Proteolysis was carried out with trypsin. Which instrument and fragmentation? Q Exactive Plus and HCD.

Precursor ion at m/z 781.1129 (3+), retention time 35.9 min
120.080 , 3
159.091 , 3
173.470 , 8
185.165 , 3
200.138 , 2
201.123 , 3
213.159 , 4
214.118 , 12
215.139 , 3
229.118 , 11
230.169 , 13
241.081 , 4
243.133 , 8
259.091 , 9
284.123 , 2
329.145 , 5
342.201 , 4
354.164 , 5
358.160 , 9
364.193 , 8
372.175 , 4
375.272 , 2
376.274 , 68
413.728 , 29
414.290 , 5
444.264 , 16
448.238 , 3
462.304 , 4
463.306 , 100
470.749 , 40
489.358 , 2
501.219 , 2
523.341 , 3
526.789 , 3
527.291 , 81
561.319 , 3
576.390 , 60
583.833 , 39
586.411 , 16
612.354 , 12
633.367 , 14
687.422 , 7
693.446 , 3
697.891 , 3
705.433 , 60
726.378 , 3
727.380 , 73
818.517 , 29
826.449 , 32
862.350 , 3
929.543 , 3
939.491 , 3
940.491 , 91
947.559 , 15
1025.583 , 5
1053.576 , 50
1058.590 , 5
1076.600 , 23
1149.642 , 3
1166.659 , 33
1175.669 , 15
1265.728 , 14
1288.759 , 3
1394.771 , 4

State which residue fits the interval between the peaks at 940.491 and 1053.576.
Here the gap is 113.085, a match for leucine or isoleucine (L/I) with its residue mass of 113.084.

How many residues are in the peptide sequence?
Its length is 17 residues.

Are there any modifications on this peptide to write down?
Yes, it bears a TMT 6/10/11-plex tag on the N-terminus and a TMT 6/10/11-plex tag on K17.

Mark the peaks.
376.274 y1
463.306 y2
576.390 y3
705.433 y4
818.517 y5
947.559 y6
1076.600 y7
1175.669 y8
1288.759 y9
444.264 b2
612.354 b4
727.380 b5
826.449 b6
940.491 b7
1053.576 b8
1166.659 b9
1265.728 b10
1394.771 b11
687.422 y4-H2O
929.543 y6-H2O
1058.590 y7-H2O
1149.642 b9-NH3
1025.583 a8
185.165 int LV-CO
201.123 int LS
213.159 int LV
214.118 int VN
215.139 int EL-CO
229.118 int VE
241.081 int EE-H2O
243.133 int EL
259.091 int EE
284.123 int DPA
329.145 int DVN
342.201 int LVE
354.164 int EEL-H2O
358.160 int VEE
372.175 int EEL
501.219 int EELE
230.169 cleaved tag

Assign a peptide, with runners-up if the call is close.
[TMT6plex]-VDPADVNLLVEELELSK[TMT6plex] (99%)

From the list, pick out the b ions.
b2, b4, b5, b6, b7, b8, b9, b10 and b11.

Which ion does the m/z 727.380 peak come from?
What appears at m/z 727.380 is b5, namely the first 5 residues (VDPAD), charge 1+.

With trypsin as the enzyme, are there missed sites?
Zero missed sites.